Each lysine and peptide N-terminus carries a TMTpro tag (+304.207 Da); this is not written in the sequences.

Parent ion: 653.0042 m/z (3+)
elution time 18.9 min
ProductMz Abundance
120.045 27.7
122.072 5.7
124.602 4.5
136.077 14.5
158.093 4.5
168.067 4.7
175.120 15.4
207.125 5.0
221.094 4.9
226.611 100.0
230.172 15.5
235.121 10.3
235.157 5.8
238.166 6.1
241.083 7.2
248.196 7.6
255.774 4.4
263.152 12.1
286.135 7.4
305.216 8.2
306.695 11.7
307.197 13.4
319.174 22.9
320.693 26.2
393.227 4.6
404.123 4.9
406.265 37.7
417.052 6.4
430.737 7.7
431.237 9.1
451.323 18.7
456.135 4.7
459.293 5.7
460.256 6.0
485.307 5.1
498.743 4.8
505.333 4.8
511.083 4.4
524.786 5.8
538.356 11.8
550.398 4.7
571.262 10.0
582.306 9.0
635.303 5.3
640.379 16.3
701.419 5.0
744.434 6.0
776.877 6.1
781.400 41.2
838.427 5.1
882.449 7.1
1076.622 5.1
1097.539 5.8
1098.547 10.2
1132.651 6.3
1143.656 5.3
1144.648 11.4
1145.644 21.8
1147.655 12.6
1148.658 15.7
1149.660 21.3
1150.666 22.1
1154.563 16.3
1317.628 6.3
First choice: TPHYGSQTPLHDGSR
Estimated confidence: 99%
Next best: none
PTMs: only the fixed ones
Molecular formula: C78[13C]7H130N24[15N]2O27
Calculated monoisotopic mass: 1955.9774 Da
Precursor mass error: +6.8 ppm
Bond coverage: 9 of 14
Source protein: Transcription elongation factor SPT5 (Supt5h, O55201)
Taxon: Mus musculus
Residues the ladder does not order: P2-H3, S6-Q7, P9-L10, H11-D12, G13-S14
Peak labels: imm Y 136.077; y1-NH3 158.093; y1 175.120; y5^2 286.135; intact tag 305.216; y3 319.174; b3^2 320.693; b1 406.265; b5^2 430.737; b2-H2O 485.307; y5 571.262; b3 640.379; y7 781.400; y8 882.449; y10 1097.539; y11 1154.563; y12 1317.628

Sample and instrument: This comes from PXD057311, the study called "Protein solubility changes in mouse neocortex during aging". The sample comes from Mus musculus. Experimental condition: run type: fraction series; material: neocortex; fraction: basic pH fraction 54. The peptides result from digestion with trypsin. Acquired on Orbitrap Exploris 480 with HCD.